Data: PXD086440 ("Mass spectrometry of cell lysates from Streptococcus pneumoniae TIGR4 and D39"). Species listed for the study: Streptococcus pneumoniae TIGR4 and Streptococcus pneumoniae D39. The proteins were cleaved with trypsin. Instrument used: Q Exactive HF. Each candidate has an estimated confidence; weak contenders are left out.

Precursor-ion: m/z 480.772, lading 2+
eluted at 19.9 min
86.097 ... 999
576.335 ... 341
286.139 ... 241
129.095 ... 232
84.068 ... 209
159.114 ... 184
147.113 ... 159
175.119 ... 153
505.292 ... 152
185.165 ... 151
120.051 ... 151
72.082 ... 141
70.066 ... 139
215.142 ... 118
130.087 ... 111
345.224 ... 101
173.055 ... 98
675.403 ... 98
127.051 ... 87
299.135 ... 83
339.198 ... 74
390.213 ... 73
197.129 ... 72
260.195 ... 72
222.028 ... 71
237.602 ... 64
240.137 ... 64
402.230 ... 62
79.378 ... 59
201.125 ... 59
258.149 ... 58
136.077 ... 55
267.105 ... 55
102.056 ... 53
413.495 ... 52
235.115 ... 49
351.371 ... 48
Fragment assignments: 72.082 (imm. V), 86.097 (imm. L/I), 130.087 (y1-NH3), 147.113 (y1), 173.055 (b2), 258.149 (a3), 260.195 (y2), 286.139 (b3), 505.292 (y5), 576.335 (y6), 675.403 (y7)
Best candidate: GDLVAGSTLK
Match confidence: confident
Mods: none | Monoisotopic mass: 959.5288 Da | Share of listed intensity explained: 49% | Backbone bonds with an ion: 6 of 9 | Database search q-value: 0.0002 | From protein: ATP-dependent Clp protease, ATP-binding subunit (SP_2194, A0A0H2USJ7) | Position in protein: 788-797 | Taxon: Streptococcus pneumoniae | Precursor neutral mass: 959.529 Da